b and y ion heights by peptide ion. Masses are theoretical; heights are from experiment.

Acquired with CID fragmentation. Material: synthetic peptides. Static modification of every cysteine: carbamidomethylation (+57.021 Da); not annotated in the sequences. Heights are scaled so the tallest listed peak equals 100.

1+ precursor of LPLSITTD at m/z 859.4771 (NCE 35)
'324.2282','19'(b(3)) '336.1401','10'(y(3)) '411.2602','57'(b(4))
'449.2242','3'(y(4)) '524.3442','100'(b(5)) '536.2562','22'(y(5))
'625.3920','83'(b(6)) '649.3403','6'(y(6)) '726.4396','46'(b(7))
'746.3931','45'(y(7))

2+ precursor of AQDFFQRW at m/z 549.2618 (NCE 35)
'200.1030','28'(b(2)) '205.0972','31'(y(1)) '315.1299','26'(b(3))
'318.6663','5'(y(4)(2+)) '361.1983','34'(y(2)) '392.2005','5'(y(5)(2+))
'447.2169','40'(b(7)(2+)) '449.7140','12'(y(6)(2+)) '462.1983','29'(b(4))
'489.2568','29'(y(3)) '513.7432','47'(y(7)(2+)) '609.2667','14'(b(5))
'636.3253','40'(y(4)) '737.3253','22'(b(6)) '783.3937','33'(y(5))
'893.4265','48'(b(7)) '898.4206','100'(y(6))

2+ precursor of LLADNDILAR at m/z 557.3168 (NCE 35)
'175.1190','2'(y(1)) '227.1754','22'(b(2)) '246.1561','7'(y(2))
'298.2125','5'(b(3)) '359.2401','13'(y(3)) '413.2395','6'(b(4))
'444.2327','11'(y(8)(2+)) '472.3242','8'(y(4)) '500.7747','8'(y(9)(2+))
'527.2824','5'(b(5)) '587.3511','5'(y(5)) '642.3093','5'(b(6))
'701.3940','10'(y(6)) '755.3934','3'(b(7)) '816.4210','18'(y(7))
'868.4775','3'(b(8)) '887.4581','100'(y(8)) '939.5146','2'(b(9))
'1000.5422','2'(y(9))

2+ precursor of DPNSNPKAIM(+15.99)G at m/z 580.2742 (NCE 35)
'213.0870','4'(b(2)) '223.0747','25'(y(2)) '316.6754','2'(y(6)(2+))
'327.1299','5'(b(3)) '336.1588','6'(y(3)) '407.1959','4'(y(4))
'414.1619','20'(b(4)) '469.2405','2'(b(9)(2+)) '474.2344','6'(y(9)(2+))
'522.7607','30'(y(10)(2+)) '528.2049','51'(b(5)) '535.2908','20'(y(5))
'542.7582','86'(b(10)(2+)) '625.2576','2'(b(6)) '632.3436','100'(y(6))
'746.3865','37'(y(7)) '753.3526','5'(b(7)) '824.3897','10'(b(8))
'833.4186','25'(y(8)) '937.4738','61'(b(9)) '947.4615','9'(y(9))

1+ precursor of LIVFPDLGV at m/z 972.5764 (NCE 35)
'326.2438','5'(b(3)) '473.3122','5'(b(4)) '500.2715','51'(y(5))
'647.3399','38'(y(6)) '685.3920','11'(b(6)) '746.4083','11'(y(7))
'798.4760','38'(b(7)) '855.4974','100'(b(8))